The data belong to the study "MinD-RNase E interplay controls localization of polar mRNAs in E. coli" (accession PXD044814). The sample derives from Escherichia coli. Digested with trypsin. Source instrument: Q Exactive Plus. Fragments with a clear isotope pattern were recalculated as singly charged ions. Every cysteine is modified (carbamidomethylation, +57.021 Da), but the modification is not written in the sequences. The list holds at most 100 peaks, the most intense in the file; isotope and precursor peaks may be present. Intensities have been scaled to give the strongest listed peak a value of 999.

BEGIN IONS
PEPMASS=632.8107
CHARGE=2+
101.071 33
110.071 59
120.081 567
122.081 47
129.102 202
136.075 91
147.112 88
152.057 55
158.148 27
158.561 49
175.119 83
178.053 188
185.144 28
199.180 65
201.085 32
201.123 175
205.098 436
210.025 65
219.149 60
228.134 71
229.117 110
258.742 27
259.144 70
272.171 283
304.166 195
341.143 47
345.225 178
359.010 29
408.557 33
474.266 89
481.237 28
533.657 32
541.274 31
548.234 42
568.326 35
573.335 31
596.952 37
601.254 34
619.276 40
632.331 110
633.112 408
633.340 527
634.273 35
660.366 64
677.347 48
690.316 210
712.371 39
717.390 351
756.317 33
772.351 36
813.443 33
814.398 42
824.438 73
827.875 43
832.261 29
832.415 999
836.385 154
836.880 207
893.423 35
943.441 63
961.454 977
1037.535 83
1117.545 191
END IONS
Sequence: FGVEDGSVEGLR
How sure: 0.99
Mods: none
Error: -2.1 ppm
Matched intensity: 54%
Bond coverage: 10 of 11
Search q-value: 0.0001
Protein: Trigger factor (tig, P0A851)
Precursor neutral mass: 1263.607 Da
Peak identities: 120.08 = imm. F, 175.12 = y1, 201.12 = int(VE-28), 205.10 = b2, 229.12 = int(VE), 304.17 = b3, 345.23 = y3, 474.27 = y4, 481.24 = y9^2, 548.23 = b5, 573.34 = y5, 660.37 = y6, 717.39 = y7, 814.40 = y8-18, 832.42 = y8, 943.44 = y9-18, 961.45 = y9, 1117.55 = y11